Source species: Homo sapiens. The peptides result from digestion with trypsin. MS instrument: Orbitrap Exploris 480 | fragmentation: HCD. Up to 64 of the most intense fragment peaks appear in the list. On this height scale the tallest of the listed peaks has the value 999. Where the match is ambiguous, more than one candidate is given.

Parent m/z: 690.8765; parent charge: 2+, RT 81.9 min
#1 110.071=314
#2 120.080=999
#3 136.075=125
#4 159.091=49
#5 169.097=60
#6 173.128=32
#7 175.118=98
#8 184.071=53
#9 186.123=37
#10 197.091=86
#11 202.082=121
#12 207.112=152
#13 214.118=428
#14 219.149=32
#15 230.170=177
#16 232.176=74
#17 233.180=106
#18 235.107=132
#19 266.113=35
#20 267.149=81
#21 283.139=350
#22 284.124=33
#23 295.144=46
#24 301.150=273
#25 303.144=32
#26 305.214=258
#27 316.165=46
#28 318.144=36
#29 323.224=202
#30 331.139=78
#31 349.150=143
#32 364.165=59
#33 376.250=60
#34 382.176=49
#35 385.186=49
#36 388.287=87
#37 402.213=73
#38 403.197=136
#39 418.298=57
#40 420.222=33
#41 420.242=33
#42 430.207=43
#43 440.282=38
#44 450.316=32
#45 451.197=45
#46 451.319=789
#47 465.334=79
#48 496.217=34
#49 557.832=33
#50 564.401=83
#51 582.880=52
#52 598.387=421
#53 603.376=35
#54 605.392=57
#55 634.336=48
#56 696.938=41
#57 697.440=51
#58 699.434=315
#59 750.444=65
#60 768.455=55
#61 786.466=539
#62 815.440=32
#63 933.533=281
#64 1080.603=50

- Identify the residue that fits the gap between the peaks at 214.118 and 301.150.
  The two peaks differ by 87.032; this matches serine (S), residue mass 87.032.

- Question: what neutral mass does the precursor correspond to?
  1379.738 Da, found by subtracting 1.00728 from the m/z and multiplying the difference by 2.

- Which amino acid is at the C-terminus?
  Lysine, written K.

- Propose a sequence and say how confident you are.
  1. VNSFFSTFK(+304.21) - 0.99

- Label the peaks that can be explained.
  120.080 is Imm-F | 184.071 is internal-NS-H2O | 186.123 is a2 | 197.091 is b2-NH3 | 202.082 is internal-NS | 207.112 is internal-SF-CO | 214.118 is b2 | 235.107 is internal-SF | 267.149 is internal-FF-CO | 283.139 is b3-H2O | 284.124 is b3-NH3 | 295.144 is internal-FF | 301.150 is b3 | 305.214 is cleaved tag | 331.139 is internal-NSF-H2O | 349.150 is internal-NSF | 364.165 is internal-SFF-H2O | 382.176 is internal-SFF | 430.207 is b4-H2O | 451.319 is y1 | 496.217 is internal-NSFF | 598.387 is y2 | 699.434 is y3 | 768.455 is y4-H2O | 786.466 is y4 | 933.533 is y5 | 1080.603 is y6